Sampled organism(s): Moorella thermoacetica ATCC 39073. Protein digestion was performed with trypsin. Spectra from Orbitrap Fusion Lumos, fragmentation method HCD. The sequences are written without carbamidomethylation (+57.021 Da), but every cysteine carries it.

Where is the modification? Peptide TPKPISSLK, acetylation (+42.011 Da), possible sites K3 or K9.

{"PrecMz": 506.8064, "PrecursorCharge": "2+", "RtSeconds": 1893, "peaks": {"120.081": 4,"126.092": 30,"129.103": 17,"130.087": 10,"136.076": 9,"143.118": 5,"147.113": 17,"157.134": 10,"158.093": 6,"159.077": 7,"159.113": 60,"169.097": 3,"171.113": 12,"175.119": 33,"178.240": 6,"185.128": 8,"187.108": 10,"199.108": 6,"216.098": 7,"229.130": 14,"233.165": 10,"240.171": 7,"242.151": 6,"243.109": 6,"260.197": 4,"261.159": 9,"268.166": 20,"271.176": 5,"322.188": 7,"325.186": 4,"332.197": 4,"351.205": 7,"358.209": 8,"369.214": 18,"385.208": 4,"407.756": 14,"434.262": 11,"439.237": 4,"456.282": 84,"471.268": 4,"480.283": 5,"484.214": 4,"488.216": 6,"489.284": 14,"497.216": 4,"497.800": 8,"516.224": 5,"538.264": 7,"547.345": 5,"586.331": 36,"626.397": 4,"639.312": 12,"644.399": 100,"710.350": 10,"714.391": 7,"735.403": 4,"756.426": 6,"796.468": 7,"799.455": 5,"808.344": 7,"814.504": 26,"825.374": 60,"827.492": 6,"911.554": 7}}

The assignment to K3 agrees with y1 at 147.113, b3 at 369.214 and y6 at 644.399, while the assignment to K9 does not. K3 is the site: TPK(ac)PISSLK.

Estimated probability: 90%
Annotation:
* 147.113 = y1
* 260.197 = y2
* 434.262 = y4
* 547.345 = y5
* 644.399 = y6
* 814.504 = y7
* 407.756 = y7 2+
* 911.554 = y8
* 456.282 = y8 2+
* 199.108 = b2
* 369.214 = b3
* 129.103 = y1-H2O
* 130.087 = y1-NH3
* 351.205 = b3-H2O
* 735.403 = b7-H2O
* 171.113 = a2
* 497.800 = prec-H2O 2+
* 385.208 = int. PISS
* 126.092 = immonium K(ac)-NH3
* 143.118 = immonium K(ac)